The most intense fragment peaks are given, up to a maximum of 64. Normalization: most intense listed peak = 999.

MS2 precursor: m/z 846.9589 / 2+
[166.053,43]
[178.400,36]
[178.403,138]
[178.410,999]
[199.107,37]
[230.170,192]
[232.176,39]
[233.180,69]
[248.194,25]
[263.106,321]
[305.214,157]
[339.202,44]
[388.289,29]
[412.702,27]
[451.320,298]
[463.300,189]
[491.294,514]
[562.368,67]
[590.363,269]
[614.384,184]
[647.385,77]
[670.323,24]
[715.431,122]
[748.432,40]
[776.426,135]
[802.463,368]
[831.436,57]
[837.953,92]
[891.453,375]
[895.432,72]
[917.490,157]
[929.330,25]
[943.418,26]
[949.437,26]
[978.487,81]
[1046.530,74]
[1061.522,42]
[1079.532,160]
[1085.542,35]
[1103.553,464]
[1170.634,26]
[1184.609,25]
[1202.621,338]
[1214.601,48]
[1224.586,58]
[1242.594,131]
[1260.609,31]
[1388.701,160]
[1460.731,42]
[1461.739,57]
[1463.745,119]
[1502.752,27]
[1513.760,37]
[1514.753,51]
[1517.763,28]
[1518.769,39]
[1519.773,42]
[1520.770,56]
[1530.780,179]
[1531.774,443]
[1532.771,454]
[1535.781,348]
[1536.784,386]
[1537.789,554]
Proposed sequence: (+304.21)-WVGEDSTYK(+304.21)
ID confidence: firm, 99%
Mods: a TMTpro tag on the N-terminus and a TMTpro tag on K9
Monoisotopic mass: 1691.9016 Da
Precursor mass error: +1.0 ppm
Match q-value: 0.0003
Protein: Large ribosomal subunit protein eL15 (RPL15, P61313)
Location: 120-128
Observed mass: 1691.903 Da
Order not shown by the fragments: none
Peak assignments: y1 +K(+304.21) at 451.320; y2 +Y at 614.384; y3 +T at 715.431; y4 +S at 802.463; y5 +D at 917.490; y6 +E at 1046.530; y7 +G at 1103.553; y8 +V at 1202.621; b1 +(+304.21)-W at 491.294; b2 +V at 590.363; b3 +G at 647.385; b4 +E at 776.426; b5 +D at 891.453; b6 +S at 978.487; b7 +T at 1079.532; b8 +Y at 1242.594; y7-H2O at 1085.542; y8-H2O at 1184.609; b7-H2O at 1061.522; b8-H2O at 1224.586; a1 at 463.300; a2 at 562.368; a4 at 748.432; a8 at 1214.601; p-H2O++ at 837.953; tag ion at 305.214

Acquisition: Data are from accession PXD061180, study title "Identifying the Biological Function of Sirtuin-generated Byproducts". Taxonomy: Homo sapiens. Recorded for this sample: strain: HCT116; material: cell lysate; extract: soluble fraction after 48-58 °C heat gradient; multiplexed treatments: water control, O-acetyl-ADP-ribose, ADP-ribose, nicotinamide, NAD, AMP (1 mM each). Digestion of the proteins employed trypsin. Instrument: Orbitrap Fusion Lumos (fragmentation by HCD).